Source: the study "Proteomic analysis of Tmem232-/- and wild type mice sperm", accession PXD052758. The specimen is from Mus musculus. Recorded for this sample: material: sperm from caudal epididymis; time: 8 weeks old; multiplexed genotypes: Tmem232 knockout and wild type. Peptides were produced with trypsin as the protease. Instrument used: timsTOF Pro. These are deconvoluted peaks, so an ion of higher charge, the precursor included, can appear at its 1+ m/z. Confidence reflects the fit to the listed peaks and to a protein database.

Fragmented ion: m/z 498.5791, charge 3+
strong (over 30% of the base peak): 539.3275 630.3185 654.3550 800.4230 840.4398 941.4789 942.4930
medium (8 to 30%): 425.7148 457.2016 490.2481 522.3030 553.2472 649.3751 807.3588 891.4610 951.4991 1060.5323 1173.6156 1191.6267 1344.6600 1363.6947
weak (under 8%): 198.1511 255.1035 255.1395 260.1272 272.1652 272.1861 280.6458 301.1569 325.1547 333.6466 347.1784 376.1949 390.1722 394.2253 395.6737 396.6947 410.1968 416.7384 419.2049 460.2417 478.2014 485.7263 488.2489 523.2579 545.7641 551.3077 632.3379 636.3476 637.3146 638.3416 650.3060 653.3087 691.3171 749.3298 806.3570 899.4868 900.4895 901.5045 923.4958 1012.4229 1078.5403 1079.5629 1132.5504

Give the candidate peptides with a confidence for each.
MGNLHTWDGPLPR (99%)

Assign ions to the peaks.
539.33,y5
654.36,y6
840.44,y7
941.48,y8
1078.54,y9
1191.63,y10
553.25,b5
478.20,b8^2+
1012.42,b9
522.30,y5-17
636.35,y6-18
1060.53,y9-18
1173.62,y10-18
1344.66,y12-18

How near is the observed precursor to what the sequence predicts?
Error in ppm: -6.0 (calculated m/z 498.5821).

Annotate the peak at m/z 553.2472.
mz=553.2472; ion=b5; description=the first 5 residues (MGNLH), charge 1+

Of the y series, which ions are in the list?
y5, y6, y7, y8, y9 and y10.

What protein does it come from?
Alpha-N-acetylglucosaminidase (Naglu, O88325), residues 202 to 214.